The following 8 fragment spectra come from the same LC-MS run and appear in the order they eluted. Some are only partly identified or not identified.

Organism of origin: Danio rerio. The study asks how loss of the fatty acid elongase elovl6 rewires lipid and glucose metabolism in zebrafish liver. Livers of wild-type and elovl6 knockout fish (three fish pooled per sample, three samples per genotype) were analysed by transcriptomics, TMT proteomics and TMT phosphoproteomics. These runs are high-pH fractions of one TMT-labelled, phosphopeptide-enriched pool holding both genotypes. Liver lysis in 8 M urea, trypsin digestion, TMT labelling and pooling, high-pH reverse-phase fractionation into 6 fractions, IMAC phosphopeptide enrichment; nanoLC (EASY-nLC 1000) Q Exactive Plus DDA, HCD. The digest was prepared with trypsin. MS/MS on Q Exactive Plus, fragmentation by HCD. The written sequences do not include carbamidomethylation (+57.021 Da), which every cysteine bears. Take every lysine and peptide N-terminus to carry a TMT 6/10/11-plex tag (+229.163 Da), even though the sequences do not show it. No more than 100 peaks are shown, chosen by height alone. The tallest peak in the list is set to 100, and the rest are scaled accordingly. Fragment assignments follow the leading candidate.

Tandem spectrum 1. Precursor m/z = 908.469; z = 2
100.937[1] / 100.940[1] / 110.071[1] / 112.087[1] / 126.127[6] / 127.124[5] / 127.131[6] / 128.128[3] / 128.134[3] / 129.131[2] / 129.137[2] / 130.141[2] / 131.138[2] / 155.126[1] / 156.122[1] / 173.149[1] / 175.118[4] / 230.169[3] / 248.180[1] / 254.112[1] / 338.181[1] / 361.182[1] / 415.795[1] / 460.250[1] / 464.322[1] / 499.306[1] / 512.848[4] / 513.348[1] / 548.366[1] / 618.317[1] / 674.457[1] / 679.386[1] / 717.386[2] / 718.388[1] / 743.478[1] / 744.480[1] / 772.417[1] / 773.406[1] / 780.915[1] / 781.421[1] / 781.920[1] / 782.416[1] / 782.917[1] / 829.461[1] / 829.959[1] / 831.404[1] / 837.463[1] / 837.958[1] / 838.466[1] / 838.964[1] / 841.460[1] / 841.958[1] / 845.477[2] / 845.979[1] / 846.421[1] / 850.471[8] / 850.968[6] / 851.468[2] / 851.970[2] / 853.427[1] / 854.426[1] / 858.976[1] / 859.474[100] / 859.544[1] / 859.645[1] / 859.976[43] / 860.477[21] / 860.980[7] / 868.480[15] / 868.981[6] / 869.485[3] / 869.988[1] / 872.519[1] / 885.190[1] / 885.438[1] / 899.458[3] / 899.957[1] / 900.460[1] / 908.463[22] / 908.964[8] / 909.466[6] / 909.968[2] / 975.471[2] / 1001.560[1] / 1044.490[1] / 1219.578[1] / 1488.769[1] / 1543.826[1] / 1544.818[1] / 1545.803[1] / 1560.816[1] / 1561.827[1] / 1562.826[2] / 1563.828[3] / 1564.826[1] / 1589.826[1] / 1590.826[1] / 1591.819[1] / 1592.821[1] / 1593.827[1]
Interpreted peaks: 175.118 -> y(1) +R, 361.182 -> y(3) +GE, 460.250 -> y(4) +V, 618.317 -> y(6) +GT, 717.386 -> y(7) +V, 846.421 -> y(8) +E, 975.471 -> y(9) +E, 841.460 -> b(3) +S[+79.9663]KS, 1044.490 -> y(10)-H2O, 743.478 -> b(3)-H3PO4, 872.519 -> b(4)-H3PO4, 1001.560 -> b(5)-H3PO4, 679.386 -> b(9)-H3PO4++, 1543.826 -> b(11)-H3PO4, 772.417 -> b(11)-H3PO4++, 859.474 -> parent-H3PO4++, 899.458 -> parent-H2O++, 908.463 -> parent++, 112.087 -> R-NH3 immonium, 230.169 -> intact tag, 126.127 -> reporter ion, 127.124 -> reporter ion, 127.131 -> reporter ion, 128.128 -> reporter ion, 128.134 -> reporter ion, 129.131 -> reporter ion, 129.137 -> reporter ion, 130.141 -> reporter ion, 131.138 -> reporter ion, 718.388 -> y(7) isotope, 744.480 -> b(3)-H3PO4 isotope, 859.976 -> parent-H3PO4++ isotope, 860.477 -> parent-H3PO4++ 2nd isotope, 860.980 -> parent-H3PO4++ 3rd isotope, 899.957 -> parent-H2O++ isotope, 900.460 -> parent-H2O++ 2nd isotope, 908.964 -> parent++ isotope, 909.466 -> parent++ 2nd isotope, 909.968 -> parent++ 3rd isotope, 1544.818 -> b(11)-H3PO4 isotope
Rank 1: S[+79.9663]KSEEVGTVGER, probability 50%; or SKS[+79.9663]EEVGTVGER, probability 45%

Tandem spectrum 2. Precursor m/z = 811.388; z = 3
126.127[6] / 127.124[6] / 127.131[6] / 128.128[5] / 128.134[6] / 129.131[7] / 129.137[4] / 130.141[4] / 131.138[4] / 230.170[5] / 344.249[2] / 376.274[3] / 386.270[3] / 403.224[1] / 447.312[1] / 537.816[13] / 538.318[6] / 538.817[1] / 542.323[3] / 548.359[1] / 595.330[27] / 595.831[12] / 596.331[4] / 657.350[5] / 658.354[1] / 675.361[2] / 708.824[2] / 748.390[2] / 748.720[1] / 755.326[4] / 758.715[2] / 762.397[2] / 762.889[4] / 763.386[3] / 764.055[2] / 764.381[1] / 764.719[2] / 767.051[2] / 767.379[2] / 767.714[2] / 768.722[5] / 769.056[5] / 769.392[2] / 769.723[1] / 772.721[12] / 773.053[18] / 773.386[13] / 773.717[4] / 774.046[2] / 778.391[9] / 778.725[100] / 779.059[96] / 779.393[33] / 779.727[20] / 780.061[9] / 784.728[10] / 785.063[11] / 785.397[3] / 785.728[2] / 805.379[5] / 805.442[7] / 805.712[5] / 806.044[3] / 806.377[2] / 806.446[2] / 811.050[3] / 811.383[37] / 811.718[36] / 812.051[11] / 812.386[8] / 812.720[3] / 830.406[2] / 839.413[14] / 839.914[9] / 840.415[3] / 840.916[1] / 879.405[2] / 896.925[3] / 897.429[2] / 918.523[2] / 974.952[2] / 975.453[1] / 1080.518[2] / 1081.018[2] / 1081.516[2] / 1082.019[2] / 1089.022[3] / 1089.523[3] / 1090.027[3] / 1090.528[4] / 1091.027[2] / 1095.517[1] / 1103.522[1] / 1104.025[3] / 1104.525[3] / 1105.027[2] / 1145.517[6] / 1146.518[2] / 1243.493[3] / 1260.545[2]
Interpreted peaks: 376.274 -> y(1) +K, 447.312 -> y(2) +A, 548.359 -> y(3) +T, 805.442 -> y(5) +PC, 403.224 -> y(5)++, 918.523 -> y(6) +L, 537.816 -> y(7)++ +R, 595.330 -> y(8)++ +D, 839.413 -> y(13)++, 896.925 -> y(14)++ +D, 386.270 -> b(1) +R, 755.326 -> b(4) +S[+79.9663]SD, 1243.493 -> b(9), 830.406 -> y(13)-H2O++, 974.952 -> y(16)-H3PO4++, 542.323 -> b(3)-H3PO4, 657.350 -> b(4)-H3PO4, 1145.517 -> b(9)-H3PO4, 1260.545 -> b(10)-H3PO4, 708.824 -> b(11)-H3PO4++, 778.725 -> parent-H3PO4+++, 805.379 -> parent-H2O+++, 811.383 -> parent+++, 230.170 -> intact tag, 126.127 -> reporter ion, 127.124 -> reporter ion, 127.131 -> reporter ion, 128.128 -> reporter ion, 128.134 -> reporter ion, 129.131 -> reporter ion, 129.137 -> reporter ion, 130.141 -> reporter ion, 131.138 -> reporter ion, 538.318 -> y(7)++ isotope, 538.817 -> y(7)++ 2nd isotope, 595.831 -> y(8)++ isotope, 596.331 -> y(8)++ 2nd isotope, 658.354 -> b(4)-H3PO4 isotope, 779.059 -> parent-H3PO4+++ isotope, 779.393 -> parent-H3PO4+++ 2nd isotope, 779.727 -> parent-H3PO4+++ 3rd isotope, 805.712 -> parent-H2O+++ isotope, 806.044 -> parent-H2O+++ 2nd isotope, 806.377 -> parent-H2O+++ 3rd isotope, 811.718 -> parent+++ isotope, 812.051 -> parent+++ 2nd isotope, 812.386 -> parent+++ 3rd isotope, 839.914 -> y(13)++ isotope, 840.415 -> y(13)++ 2nd isotope, 840.916 -> y(13)++ 3rd isotope, 897.429 -> y(14)++ isotope, 975.453 -> y(16)-H3PO4++ isotope, 1146.518 -> b(9)-H3PO4 isotope
Rank 1: RS[+79.9663]SDGGCVDDRLPCTAK, probability 65%; or RSS[+79.9663]DGGCVDDRLPCTAK, probability 35%

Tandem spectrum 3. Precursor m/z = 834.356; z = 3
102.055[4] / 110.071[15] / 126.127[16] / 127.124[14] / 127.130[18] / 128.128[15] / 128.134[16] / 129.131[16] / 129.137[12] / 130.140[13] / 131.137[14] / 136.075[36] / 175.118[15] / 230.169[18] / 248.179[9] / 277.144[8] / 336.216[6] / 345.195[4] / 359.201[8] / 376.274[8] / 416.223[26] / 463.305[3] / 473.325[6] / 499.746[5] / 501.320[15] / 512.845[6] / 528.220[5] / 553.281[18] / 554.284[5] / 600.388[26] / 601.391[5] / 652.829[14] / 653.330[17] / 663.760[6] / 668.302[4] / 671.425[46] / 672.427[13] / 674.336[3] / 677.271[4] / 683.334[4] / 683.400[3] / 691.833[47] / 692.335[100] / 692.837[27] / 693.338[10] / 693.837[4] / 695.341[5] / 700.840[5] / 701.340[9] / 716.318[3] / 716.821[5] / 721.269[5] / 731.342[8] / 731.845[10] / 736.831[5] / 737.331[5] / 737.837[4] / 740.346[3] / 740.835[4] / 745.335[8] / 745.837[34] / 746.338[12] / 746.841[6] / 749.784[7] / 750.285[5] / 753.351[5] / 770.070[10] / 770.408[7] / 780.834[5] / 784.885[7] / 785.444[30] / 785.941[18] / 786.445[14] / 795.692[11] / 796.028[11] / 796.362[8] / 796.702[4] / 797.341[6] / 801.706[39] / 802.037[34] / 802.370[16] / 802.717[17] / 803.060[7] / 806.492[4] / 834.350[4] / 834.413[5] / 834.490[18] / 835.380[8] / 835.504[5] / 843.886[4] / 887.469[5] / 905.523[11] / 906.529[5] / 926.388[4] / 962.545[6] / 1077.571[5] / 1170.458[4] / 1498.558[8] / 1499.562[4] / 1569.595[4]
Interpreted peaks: 175.118 -> y(1) +R, 359.201 -> y(3) +PS, 416.223 -> y(4) +G, 553.281 -> y(5) +H, 277.144 -> y(5)++, 668.302 -> y(6) +D, 797.341 -> y(7) +E, 926.388 -> y(8) +E, 528.220 -> y(9)++ +E, 1170.458 -> y(10) +D, 501.320 -> b(3) +TGL, 600.388 -> b(4) +V, 671.425 -> b(5) +A, 905.523 -> b(7) +YA, 962.545 -> b(8) +G, 1077.571 -> b(9) +D, 663.760 -> y(12)-H3PO4++, 721.269 -> y(13)-H3PO4++, 1498.558 -> y(14)-H3PO4, 749.784 -> y(14)-H3PO4++, 1569.595 -> y(15)-H3PO4, 473.325 -> a(3), 834.350 -> parent+++, 102.055 -> E immonium, 110.071 -> H immonium, 136.075 -> Y immonium, 230.169 -> intact tag, 126.127 -> reporter ion, 127.124 -> reporter ion, 127.130 -> reporter ion, 128.128 -> reporter ion, 128.134 -> reporter ion, 129.131 -> reporter ion, 129.137 -> reporter ion, 130.140 -> reporter ion, 131.137 -> reporter ion, 554.284 -> y(5) isotope, 601.391 -> b(4) isotope, 672.427 -> b(5) isotope, 750.285 -> y(14)-H3PO4++ isotope, 906.529 -> b(7) isotope, 1499.562 -> y(14)-H3PO4 isotope
Rank 1: TGLVAYAGDS[+79.9663]SDEEEDHGPSR, probability 85%
Modifications: phosphorylation on S10 | Cleavages seen: 15 of 20 | Order not shown by the fragments: T1-L3, Y6-A7, S10-S11, P19-S20

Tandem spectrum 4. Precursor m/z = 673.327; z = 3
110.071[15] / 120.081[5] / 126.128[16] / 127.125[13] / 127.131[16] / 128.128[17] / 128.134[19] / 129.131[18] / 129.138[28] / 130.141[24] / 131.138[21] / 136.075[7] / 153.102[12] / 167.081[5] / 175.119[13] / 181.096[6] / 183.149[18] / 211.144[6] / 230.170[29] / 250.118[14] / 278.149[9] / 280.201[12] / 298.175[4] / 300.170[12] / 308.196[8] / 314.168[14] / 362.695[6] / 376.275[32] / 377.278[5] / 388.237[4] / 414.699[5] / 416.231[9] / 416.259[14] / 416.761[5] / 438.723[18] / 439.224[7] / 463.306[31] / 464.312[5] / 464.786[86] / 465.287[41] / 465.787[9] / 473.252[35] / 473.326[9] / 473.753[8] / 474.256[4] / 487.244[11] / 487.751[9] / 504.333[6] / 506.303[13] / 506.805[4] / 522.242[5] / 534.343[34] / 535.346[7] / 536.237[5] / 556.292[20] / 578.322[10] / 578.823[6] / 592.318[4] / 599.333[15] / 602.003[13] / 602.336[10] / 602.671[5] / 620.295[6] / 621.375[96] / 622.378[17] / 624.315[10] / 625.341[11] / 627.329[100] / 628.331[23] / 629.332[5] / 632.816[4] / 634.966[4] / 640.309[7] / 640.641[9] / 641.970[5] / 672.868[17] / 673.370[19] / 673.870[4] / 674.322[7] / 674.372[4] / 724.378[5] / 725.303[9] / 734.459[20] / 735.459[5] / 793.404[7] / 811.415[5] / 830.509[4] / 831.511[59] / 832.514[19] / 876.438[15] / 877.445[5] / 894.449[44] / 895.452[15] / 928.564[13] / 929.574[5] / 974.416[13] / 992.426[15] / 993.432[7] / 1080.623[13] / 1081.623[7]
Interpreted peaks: 376.275 -> y(1) +K, 463.306 -> y(2) +S, 534.343 -> y(3) +A, 621.375 -> y(4) +S, 734.459 -> y(5) +I, 831.511 -> y(6) +P, 416.259 -> y(6)++, 928.564 -> y(7) +P, 464.786 -> y(7)++, 416.231 -> b(2) +GE, 725.303 -> b(5) +AS[+79.9663]A, 506.303 -> y(8)-H3PO4++, 556.292 -> b(4)-H3PO4, 627.329 -> b(5)-H3PO4, 724.378 -> b(6)-H3PO4, 811.415 -> b(7)-H3PO4, 992.426 -> b(8)-H3PO4, 388.237 -> a(2), 183.149 -> internal PI-CO, 211.144 -> internal PI, 298.175 -> internal PIS, 308.196 -> internal PPI, 230.170 -> intact tag, 126.128 -> reporter ion, 127.125 -> reporter ion, 127.131 -> reporter ion, 128.128 -> reporter ion, 128.134 -> reporter ion, 129.131 -> reporter ion, 129.138 -> reporter ion, 130.141 -> reporter ion, 131.138 -> reporter ion, 377.278 -> y(1) isotope, 416.761 -> y(6)++ isotope, 464.312 -> y(2) isotope, 465.287 -> y(7)++ isotope, 465.787 -> y(7)++ 2nd isotope, 506.805 -> y(8)-H3PO4++ isotope, 535.346 -> y(3) isotope, 622.378 -> y(4) isotope, 628.331 -> b(5)-H3PO4 isotope, 629.332 -> b(5)-H3PO4 2nd isotope, 735.459 -> y(5) isotope, 832.514 -> y(6) isotope, 929.574 -> y(7) isotope, 993.432 -> b(8)-H3PO4 isotope
Rank 1: GEAS[+79.9663]APST[+79.9663]PPISASK, probability 90%; or GEAS[+79.9663]APS[+79.9663]TPPISASK, probability 10%
Modifications: phosphorylation on S4 and phosphorylation on T8 | Cleavages seen: 9 of 14 | Order not shown by the fragments: G1-E2, A3-A5, P6-T8

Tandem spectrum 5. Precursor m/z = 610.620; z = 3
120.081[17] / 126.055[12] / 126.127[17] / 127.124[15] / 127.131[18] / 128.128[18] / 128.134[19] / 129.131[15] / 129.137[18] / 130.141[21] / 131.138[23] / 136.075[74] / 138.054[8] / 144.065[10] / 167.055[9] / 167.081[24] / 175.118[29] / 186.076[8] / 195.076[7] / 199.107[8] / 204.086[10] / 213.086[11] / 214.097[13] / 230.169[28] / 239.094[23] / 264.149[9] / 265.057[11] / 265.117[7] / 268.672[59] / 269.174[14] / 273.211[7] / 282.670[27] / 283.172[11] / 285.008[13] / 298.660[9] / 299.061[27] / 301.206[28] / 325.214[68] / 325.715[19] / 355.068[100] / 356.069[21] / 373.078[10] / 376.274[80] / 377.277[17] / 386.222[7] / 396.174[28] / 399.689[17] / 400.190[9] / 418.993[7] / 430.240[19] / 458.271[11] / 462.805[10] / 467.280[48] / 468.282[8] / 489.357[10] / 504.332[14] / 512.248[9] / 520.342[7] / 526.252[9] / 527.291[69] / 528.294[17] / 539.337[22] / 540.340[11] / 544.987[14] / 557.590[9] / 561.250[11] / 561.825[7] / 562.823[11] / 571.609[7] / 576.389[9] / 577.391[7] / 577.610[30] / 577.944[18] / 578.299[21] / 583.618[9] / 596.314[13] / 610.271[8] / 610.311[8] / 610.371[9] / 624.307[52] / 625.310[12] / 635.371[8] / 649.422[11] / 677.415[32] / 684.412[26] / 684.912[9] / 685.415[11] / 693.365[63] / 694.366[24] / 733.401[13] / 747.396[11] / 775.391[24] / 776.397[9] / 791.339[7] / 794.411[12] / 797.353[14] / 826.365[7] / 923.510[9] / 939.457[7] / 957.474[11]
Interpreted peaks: 175.118 -> y(1) +R, 430.240 -> y(4) +PAS, 527.291 -> y(5) +P, 264.149 -> y(5)++, 791.339 -> y(7) +PS[+79.9663], 396.174 -> y(7)++, 301.206 -> b(1) +A, 775.391 -> b(5), 596.314 -> y(6)-H3PO4, 298.660 -> y(6)-H3PO4++, 693.365 -> y(7)-H3PO4, 794.411 -> y(8)-H3PO4, 957.474 -> y(9)-H3PO4, 467.280 -> b(3)-H3PO4, 677.415 -> b(5)-H3PO4, 273.211 -> a(1), 747.396 -> a(5), 136.075 -> Y immonium, 230.169 -> intact tag, 126.127 -> reporter ion, 127.124 -> reporter ion, 127.131 -> reporter ion, 128.128 -> reporter ion, 128.134 -> reporter ion, 129.131 -> reporter ion, 129.137 -> reporter ion, 130.141 -> reporter ion, 131.138 -> reporter ion, 468.282 -> b(3)-H3PO4 isotope, 528.294 -> y(5) isotope, 694.366 -> y(7)-H3PO4 isotope, 776.397 -> b(5) isotope
Rank 1: APS[+79.9663]PLYTPS[+79.9663]PPASR, probability 99%
Modifications: phosphorylation on S3 and phosphorylation on S9 | Cleavages seen: 6 of 13 | Order not shown by the fragments: P2-L5, Y6-T7, P8-S9, P11-S13

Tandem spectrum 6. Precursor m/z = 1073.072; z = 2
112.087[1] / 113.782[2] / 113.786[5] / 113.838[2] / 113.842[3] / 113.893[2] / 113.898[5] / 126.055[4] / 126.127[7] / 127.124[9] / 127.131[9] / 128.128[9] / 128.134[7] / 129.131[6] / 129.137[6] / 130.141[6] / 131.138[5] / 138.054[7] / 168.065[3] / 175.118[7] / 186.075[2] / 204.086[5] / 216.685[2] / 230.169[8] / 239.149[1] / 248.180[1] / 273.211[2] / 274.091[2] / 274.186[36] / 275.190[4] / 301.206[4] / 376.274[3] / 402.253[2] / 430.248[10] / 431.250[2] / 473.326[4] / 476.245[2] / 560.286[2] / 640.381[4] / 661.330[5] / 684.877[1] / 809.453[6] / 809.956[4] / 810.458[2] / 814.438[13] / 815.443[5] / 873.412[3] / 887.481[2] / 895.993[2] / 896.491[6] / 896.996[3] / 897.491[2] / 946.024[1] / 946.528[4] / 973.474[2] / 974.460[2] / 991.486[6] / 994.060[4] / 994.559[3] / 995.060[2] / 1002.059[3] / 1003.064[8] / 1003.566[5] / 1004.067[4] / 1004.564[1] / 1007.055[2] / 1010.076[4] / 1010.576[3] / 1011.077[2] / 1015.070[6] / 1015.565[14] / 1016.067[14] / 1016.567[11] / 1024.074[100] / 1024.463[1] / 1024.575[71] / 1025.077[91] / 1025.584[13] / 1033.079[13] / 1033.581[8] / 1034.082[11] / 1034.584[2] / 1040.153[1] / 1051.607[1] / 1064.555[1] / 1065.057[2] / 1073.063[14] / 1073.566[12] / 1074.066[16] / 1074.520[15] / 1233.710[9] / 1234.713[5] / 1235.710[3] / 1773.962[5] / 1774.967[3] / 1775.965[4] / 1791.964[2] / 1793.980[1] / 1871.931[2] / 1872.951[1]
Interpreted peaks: 175.118 -> y(1) +R, 274.186 -> y(2) +V, 476.245 -> y(4) +SD, 814.438 -> y(7) +PQI, 301.206 -> b(1) +A, 430.248 -> b(2) +E, 640.381 -> b(4) +PL, 1051.607 -> b(8), 1871.931 -> b(15), 809.453 -> y(15)-H3PO4++, 1233.710 -> b(10)-H3PO4, 1773.962 -> b(15)-H3PO4, 887.481 -> b(15)-H3PO4++, 273.211 -> a(1), 402.253 -> a(2), 1024.074 -> parent-H3PO4++, 1073.063 -> parent++, 112.087 -> R-NH3 immonium, 230.169 -> intact tag, 126.127 -> reporter ion, 127.124 -> reporter ion, 127.131 -> reporter ion, 128.128 -> reporter ion, 128.134 -> reporter ion, 129.131 -> reporter ion, 129.137 -> reporter ion, 130.141 -> reporter ion, 131.138 -> reporter ion, 275.190 -> y(2) isotope, 431.250 -> b(2) isotope, 809.956 -> y(15)-H3PO4++ isotope, 810.458 -> y(15)-H3PO4++ 2nd isotope, 815.443 -> y(7) isotope, 1024.575 -> parent-H3PO4++ isotope, 1025.077 -> parent-H3PO4++ 2nd isotope, 1025.584 -> parent-H3PO4++ 3rd isotope, 1073.566 -> parent++ isotope, 1074.066 -> parent++ 2nd isotope, 1234.713 -> b(10)-H3PO4 isotope, 1235.710 -> b(10)-H3PO4 2nd isotope, 1774.967 -> b(15)-H3PO4 isotope, 1775.965 -> b(15)-H3PO4 2nd isotope
Rank 1: AEPLPTGRLS[+79.9663]PQISDVR, probability 99%
Modifications: phosphorylation on S10 | Cleavages seen: 8 of 16 | Order not shown by the fragments: P3-L4, P5-R8, L9-S10, P11-I13, S14-D15

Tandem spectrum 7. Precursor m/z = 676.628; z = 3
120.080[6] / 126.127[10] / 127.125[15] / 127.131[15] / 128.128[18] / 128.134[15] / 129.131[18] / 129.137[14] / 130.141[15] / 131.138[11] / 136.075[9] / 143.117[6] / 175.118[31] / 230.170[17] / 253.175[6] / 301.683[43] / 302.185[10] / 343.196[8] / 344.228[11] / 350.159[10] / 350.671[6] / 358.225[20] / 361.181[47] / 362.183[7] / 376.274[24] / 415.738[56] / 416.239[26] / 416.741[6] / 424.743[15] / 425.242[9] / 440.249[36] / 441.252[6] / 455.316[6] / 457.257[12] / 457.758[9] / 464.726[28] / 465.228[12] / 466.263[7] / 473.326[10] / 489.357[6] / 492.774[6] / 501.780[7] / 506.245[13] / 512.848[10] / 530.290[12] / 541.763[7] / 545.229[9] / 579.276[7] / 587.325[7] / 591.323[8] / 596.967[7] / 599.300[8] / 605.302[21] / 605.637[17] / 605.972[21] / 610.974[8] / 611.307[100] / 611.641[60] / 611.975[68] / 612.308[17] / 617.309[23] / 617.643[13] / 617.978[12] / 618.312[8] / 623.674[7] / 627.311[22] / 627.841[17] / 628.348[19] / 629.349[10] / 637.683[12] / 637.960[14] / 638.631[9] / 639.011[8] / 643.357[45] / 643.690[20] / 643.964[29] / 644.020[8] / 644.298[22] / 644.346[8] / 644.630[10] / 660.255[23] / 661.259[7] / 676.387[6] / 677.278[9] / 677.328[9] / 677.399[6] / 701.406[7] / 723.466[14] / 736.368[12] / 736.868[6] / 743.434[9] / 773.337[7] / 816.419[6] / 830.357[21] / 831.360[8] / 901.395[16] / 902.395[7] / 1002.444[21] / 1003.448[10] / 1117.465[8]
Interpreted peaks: 175.118 -> y(1) +R, 361.181 -> y(3) +GE, 350.671 -> b(3)++ +RFS[+79.9663], 464.726 -> b(5)++ +LD, 579.276 -> b(8)++ +TAG, 545.229 -> y(5)-H3PO4, 660.255 -> y(6)-H3PO4, 773.337 -> y(7)-H3PO4, 830.357 -> y(8)-H3PO4, 901.395 -> y(9)-H3PO4, 1002.444 -> y(10)-H3PO4, 1117.465 -> y(11)-H3PO4, 301.683 -> b(3)-H3PO4++, 358.225 -> b(4)-H3PO4++, 415.738 -> b(5)-H3PO4++, 466.263 -> b(6)-H3PO4++, 506.245 -> b(6)-H2O++, 501.780 -> b(7)-H3PO4++, 541.763 -> b(7)-H2O++, 530.290 -> b(8)-H3PO4++, 627.311 -> b(9)-NH3++, 644.346 -> b(10)-H3PO4++, 643.964 -> parent-H3PO4+++, 343.196 -> internal TAGI, 120.080 -> F immonium, 230.170 -> intact tag, 126.127 -> reporter ion, 127.125 -> reporter ion, 127.131 -> reporter ion, 128.128 -> reporter ion, 128.134 -> reporter ion, 129.131 -> reporter ion, 129.137 -> reporter ion, 130.141 -> reporter ion, 131.138 -> reporter ion, 302.185 -> b(3)-H3PO4++ isotope, 362.183 -> y(3) isotope, 416.239 -> b(5)-H3PO4++ isotope, 416.741 -> b(5)-H3PO4++ 2nd isotope, 465.228 -> b(5)++ isotope, 644.298 -> parent-H3PO4+++ isotope, 644.630 -> parent-H3PO4+++ 2nd isotope, 661.259 -> y(6)-H3PO4 isotope, 831.360 -> y(8)-H3PO4 isotope, 902.395 -> y(9)-H3PO4 isotope, 1003.448 -> y(10)-H3PO4 isotope
Rank 1: RFS[+79.9663]LDTAGIDS[+79.9663]DGER, probability 99%
Modifications: phosphorylation on S3 and phosphorylation on S11 | Cleavages seen: 5 of 14 | Order not shown by the fragments: R1-S3, L4-D5, T6-G8, I9-D12, G13-E14

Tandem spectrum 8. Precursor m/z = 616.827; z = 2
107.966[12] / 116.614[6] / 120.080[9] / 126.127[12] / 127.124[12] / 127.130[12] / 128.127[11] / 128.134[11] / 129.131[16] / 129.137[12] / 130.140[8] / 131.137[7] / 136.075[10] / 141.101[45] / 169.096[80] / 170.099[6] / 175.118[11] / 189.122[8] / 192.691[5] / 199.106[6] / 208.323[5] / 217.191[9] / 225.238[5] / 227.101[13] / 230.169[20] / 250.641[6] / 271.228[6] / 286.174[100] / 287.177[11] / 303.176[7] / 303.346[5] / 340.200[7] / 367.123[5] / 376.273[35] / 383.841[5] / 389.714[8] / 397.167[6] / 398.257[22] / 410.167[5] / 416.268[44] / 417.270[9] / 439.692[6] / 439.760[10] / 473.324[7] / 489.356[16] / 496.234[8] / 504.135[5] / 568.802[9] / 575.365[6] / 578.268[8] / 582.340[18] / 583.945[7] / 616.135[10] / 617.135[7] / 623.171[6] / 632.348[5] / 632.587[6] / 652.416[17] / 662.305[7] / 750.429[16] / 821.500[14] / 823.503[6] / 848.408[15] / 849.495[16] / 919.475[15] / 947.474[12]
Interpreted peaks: 189.122 -> y(2) +AV, 286.174 -> y(3) +P, 416.268 -> b(2) +SV, 848.408 -> b(6), 947.474 -> b(7) +V, 398.257 -> b(2)-H2O, 582.340 -> b(4)-H3PO4, 662.305 -> b(4)-H2O, 750.429 -> b(6)-H3PO4, 849.495 -> b(7)-H3PO4, 919.475 -> a(7), 230.169 -> intact tag, 126.127 -> reporter ion, 127.124 -> reporter ion, 127.130 -> reporter ion, 128.127 -> reporter ion, 128.134 -> reporter ion, 129.131 -> reporter ion, 129.137 -> reporter ion, 130.140 -> reporter ion, 131.137 -> reporter ion, 287.177 -> y(3) isotope, 417.270 -> b(2) isotope
Rank 1: SVPS[+79.9663]PAVPAV, probability 55%; or S[+79.9663]VPSPAVPAV, probability 45%